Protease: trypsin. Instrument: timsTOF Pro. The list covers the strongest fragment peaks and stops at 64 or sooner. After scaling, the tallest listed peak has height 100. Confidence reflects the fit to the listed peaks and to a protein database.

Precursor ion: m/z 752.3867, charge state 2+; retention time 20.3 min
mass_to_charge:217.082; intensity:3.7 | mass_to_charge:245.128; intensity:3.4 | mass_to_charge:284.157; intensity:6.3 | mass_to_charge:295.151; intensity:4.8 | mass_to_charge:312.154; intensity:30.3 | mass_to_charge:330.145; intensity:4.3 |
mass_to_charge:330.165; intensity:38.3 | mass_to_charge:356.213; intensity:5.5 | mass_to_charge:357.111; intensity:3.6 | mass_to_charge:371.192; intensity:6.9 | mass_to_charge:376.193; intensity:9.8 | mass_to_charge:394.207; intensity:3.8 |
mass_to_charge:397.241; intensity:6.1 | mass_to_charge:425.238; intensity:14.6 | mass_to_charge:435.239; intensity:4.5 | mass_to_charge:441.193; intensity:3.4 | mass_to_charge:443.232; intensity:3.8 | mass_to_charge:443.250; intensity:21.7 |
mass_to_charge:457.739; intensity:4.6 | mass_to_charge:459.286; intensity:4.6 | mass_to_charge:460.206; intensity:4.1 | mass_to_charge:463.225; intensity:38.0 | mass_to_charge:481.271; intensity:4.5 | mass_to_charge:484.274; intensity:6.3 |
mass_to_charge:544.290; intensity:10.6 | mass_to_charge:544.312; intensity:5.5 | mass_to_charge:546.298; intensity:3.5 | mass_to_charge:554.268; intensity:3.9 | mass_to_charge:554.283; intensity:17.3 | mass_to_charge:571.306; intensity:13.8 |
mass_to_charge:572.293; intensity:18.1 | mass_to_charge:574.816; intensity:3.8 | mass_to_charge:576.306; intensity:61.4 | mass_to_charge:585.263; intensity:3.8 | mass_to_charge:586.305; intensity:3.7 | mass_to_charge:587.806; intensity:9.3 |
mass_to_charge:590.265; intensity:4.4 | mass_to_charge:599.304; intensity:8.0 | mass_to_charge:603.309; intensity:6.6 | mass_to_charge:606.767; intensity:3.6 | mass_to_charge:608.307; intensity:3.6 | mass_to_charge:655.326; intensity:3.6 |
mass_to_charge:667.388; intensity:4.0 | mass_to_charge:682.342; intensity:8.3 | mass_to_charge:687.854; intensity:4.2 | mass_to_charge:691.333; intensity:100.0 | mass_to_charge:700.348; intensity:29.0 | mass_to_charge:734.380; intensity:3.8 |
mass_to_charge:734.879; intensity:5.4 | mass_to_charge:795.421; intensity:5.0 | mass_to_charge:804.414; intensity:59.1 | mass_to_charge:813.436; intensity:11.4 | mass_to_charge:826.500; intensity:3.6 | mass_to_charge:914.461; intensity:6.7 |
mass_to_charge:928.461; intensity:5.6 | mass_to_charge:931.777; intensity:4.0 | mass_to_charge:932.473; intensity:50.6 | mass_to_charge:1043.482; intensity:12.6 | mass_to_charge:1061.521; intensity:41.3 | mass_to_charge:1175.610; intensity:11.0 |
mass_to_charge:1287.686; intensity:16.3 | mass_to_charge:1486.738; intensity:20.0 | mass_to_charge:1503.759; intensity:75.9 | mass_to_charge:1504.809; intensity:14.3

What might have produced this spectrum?
ESLLEQLDLSNSR (high, 99%)

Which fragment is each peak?
y6 = 691.333, precursor = 1503.759, y5 = 576.306, y7 = 804.414, y8 = 932.473, y9 = 1061.521, b3 = 330.165, y4 = 463.225, b3-18 = 312.154, b6 = 700.348, b4 = 443.250, b5 = 572.293, b5-18 = 554.283, y11 = 1287.686, b4-18 = 425.238, b7 = 813.436, y3 = 376.193, y10^2+ = 587.806, b6-18 = 682.342, internal LEQ = 371.192, y8-18 = 914.461, internal LLEQ = 484.274, b8 = 928.461, b7-18 = 795.421, y8-18^2+ = 457.739, y12^2+ = 687.854, y7-17^2+ = 394.207, b2 = 217.082, y2-17 = 245.128

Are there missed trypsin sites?
No missed sites.

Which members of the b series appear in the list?
b2, b3, b4, b5, b6, b7 and b8.

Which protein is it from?
Protein MLP1 (MLP1, Q02455), residues 1097 to 1109.